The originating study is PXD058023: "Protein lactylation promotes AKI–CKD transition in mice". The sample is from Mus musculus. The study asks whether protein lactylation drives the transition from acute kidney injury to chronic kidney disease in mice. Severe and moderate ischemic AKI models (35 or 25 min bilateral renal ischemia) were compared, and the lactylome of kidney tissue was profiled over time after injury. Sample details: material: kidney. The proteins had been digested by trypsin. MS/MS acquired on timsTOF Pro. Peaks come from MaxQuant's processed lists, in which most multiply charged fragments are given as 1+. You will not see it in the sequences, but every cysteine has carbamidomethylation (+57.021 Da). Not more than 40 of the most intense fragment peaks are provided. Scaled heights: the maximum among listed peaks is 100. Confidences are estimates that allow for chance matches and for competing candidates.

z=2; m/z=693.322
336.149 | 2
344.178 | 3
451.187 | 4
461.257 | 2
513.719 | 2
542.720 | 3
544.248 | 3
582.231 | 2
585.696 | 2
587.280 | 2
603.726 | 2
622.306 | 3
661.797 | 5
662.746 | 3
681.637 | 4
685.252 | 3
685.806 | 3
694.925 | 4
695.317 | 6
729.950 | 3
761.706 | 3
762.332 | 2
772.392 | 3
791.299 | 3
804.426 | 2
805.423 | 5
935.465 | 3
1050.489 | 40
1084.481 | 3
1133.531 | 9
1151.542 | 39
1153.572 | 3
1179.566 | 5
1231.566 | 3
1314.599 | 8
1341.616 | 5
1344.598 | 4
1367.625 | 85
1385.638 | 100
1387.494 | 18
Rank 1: AYTDMK[hydroxyisobutyryl]EAGWK
Chance of being right: 70%
Alternative assignments: AYTDMKEAGWK[hydroxyisobutyryl] (prob. 15%)
The doubt is over which residue is modified.
Ion assignments (top candidate): b3 at 336.149, b4 at 451.187, y4 at 461.257, b5 at 582.231, y6 at 804.426, y7 at 935.465, y8 at 1050.489, y9-H2O at 1133.531, y9 at 1151.542, y10 at 1314.599, p at 1385.638